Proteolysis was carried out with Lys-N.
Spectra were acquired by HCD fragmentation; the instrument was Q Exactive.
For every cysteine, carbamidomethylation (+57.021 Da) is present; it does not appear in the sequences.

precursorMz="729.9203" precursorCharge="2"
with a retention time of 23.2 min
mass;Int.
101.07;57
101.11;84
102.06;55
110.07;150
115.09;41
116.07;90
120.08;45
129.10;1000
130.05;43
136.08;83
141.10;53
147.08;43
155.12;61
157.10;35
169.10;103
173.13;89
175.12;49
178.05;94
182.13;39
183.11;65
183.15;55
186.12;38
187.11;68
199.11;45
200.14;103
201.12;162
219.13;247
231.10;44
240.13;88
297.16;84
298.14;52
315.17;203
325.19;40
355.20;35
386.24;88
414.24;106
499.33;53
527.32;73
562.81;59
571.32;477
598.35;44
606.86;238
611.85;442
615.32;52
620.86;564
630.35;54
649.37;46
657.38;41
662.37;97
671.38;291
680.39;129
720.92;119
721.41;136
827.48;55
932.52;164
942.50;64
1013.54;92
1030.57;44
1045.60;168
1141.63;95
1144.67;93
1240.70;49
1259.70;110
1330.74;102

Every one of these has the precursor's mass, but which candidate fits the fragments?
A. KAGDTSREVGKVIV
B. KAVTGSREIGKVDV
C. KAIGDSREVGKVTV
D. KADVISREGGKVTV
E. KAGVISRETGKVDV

D

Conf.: 99%
Fragment assignments: 620.86: b12 2+; 571.32: b11 2+; 611.85: b12-H2O 2+; 671.38: b13 2+; 219.13: y2; 315.17: b3; 1045.60: y10; 932.52: y9; 201.12: y2-H2O; 721.41: prec-H2O 2+ 13C; 720.92: prec-H2O 2+; 1259.70: y12; 414.24: b4; 200.14: b2; 1330.74: y13; 662.37: b13-H2O 2+; 1141.63: b11; 1144.67: y11; 1013.54: b10; 386.24: a4; 297.16: b3-H2O; 101.11: a1; 527.32: b5; 183.11: b2-NH3; 562.81: b11-NH3 2+; 102.06: imm. E; 827.48: y8-H2O; 630.35: y12 2+; 499.33: a5; 298.14: b3-NH3; 1240.70: b12; 182.13: b2-H2O; 186.12: int. GK